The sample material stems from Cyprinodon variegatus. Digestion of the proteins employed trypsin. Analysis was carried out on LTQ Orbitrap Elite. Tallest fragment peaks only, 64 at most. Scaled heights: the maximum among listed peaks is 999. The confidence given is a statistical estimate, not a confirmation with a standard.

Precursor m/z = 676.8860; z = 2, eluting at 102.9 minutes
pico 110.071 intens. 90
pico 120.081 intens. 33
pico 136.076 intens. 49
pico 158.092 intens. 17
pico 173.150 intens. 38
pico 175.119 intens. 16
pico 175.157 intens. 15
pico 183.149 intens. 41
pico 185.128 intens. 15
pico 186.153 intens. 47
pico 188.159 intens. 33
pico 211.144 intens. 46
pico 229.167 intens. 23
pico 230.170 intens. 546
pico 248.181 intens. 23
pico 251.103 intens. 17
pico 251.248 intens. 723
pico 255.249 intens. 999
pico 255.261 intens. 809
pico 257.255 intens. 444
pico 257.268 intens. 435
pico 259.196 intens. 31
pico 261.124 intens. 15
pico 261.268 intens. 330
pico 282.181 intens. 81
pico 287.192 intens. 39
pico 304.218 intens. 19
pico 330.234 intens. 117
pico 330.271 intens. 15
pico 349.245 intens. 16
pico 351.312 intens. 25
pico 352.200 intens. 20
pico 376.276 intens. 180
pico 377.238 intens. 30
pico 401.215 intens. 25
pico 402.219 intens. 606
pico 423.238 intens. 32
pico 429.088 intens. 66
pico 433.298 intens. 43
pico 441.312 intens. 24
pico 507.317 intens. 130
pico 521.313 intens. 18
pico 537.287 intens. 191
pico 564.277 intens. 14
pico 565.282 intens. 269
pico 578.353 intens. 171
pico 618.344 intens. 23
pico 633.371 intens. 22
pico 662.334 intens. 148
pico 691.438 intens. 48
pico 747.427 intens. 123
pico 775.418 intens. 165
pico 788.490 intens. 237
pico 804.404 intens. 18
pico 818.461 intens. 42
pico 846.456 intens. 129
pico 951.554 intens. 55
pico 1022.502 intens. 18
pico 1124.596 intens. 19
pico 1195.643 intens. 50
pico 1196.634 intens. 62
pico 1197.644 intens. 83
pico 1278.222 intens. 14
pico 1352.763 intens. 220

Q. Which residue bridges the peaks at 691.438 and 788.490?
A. The distance between the peaks is 97.052, which fits the residue mass of proline (P), 97.053.

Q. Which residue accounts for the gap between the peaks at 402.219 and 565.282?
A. Difference 163.063, in line with tyrosine (Y) (residue mass 163.063).

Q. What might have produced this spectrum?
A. [TMT6plex]-GDYPLAMK[TMT6plex] [firm]

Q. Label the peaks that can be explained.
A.
y1 376.276
y2 507.317
y3 578.353
y4 691.438
y5 788.490
y6 951.554
b1 287.192
b2 402.219
b3 565.282
b4 662.334
b5 775.418
b6 846.456
a1 259.196
a3 537.287
a5 747.427
a6 818.461
parent 1352.763
int(PLA) 282.181
imm. Y 136.076
tag ion 230.170

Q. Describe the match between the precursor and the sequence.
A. Expected m/z 676.8861; deviation -0.1 ppm.

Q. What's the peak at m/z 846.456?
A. The peak at m/z 846.456 is assigned to b6, which represents the first 6 residues (GDYPLA), charge 1+.

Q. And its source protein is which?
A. Stress-induced-phosphoprotein 1 (A0A3Q2DAR3), residues 374 to 381.

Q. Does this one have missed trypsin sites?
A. None present.